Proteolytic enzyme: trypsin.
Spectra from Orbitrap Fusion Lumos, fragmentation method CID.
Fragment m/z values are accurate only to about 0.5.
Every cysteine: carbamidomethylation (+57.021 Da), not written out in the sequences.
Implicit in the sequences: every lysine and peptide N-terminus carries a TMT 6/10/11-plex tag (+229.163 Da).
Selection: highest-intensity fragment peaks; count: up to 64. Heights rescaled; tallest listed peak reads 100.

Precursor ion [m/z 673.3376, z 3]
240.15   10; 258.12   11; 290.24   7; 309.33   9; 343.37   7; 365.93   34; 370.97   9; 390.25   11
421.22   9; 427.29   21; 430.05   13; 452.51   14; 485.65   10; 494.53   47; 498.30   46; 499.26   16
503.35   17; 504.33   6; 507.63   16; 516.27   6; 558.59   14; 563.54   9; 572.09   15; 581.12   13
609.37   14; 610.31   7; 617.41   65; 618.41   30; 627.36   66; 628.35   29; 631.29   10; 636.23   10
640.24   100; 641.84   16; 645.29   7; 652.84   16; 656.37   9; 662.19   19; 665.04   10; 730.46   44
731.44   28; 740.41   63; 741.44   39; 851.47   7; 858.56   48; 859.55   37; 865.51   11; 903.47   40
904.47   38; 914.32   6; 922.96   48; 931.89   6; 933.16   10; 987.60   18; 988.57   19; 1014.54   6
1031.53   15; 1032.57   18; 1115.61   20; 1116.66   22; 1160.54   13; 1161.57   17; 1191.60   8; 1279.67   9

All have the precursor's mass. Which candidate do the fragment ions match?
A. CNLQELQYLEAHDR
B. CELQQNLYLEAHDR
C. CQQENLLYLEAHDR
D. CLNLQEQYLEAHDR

(D)

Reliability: 0.99
Fragment annotation: 290.24 is y2 | 427.29 is y3 | 498.30 is y4 | 627.36 is y5 | 740.41 is y6 | 370.97 is y6^2 | 903.47 is y7 | 452.51 is y7^2 | 1031.53 is y8 | 516.27 is y8^2 | 1160.54 is y9 | 581.12 is y9^2 | 645.29 is y10^2 | 390.25 is b1 | 503.35 is b2 | 617.41 is b3 | 730.46 is b4 | 365.93 is b4^2 | 858.56 is b5 | 987.60 is b6 | 494.53 is b6^2 | 1115.61 is b7 | 558.59 is b7^2 | 640.24 is b8^2 | 609.37 is y5-H2O | 1014.54 is y8-NH3 | 499.26 is y4 M+1 | 504.33 is b2 M+1 | 618.41 is b3 M+1 | 628.35 is y5 M+1 | 741.44 is y6 M+1